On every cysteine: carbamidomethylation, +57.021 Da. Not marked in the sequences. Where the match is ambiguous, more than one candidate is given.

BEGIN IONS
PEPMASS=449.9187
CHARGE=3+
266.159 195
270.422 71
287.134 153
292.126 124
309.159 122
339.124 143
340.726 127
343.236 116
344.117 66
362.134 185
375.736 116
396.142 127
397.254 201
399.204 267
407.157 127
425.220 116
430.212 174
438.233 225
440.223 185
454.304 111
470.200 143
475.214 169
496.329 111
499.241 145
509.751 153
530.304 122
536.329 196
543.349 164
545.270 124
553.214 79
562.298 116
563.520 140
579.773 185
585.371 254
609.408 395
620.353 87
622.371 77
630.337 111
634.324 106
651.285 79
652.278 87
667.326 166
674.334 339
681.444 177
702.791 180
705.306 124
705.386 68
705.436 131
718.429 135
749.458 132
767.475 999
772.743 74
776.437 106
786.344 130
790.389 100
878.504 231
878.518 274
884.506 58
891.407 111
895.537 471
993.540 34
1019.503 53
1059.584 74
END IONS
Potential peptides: {"AFAYQSALVLHK": 0.99}
Formula: C64H98N16O16
Precursor mass error: -0.3 ppm
Explained intensity: 31%
From protein: Predicted gene 6871 (Gm6871, L7N248)
Species: Mus musculus
Precursor neutral mass: 1346.734 Da
Residues whose order the peaks leave open: A1-Y4, L10-K12
Peak annotations: 266.159 [y2-H2O], 287.134 [internal QSA], 340.726 [y6^2+], 397.254 [y3], 496.329 [y4], 609.408 [y5], 630.337 [y11-NH3^2+], 749.458 [y7-H2O], 767.475 [y7], 878.504 [y8-NH3], 895.537 [y8]

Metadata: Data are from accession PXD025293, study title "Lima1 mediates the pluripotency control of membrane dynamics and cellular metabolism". Organism: Mus musculus. Recorded for this sample: treatment: proximity-dependent biotinylation of Lima1 interactors; extract: anti-biotin antibody enrichment of biotinylated peptides. The proteins underwent trypsin digestion. Which instrument? timsTOF Pro. Processing: isotope clusters collapsed and converted to charge 1; other peaks left as measured.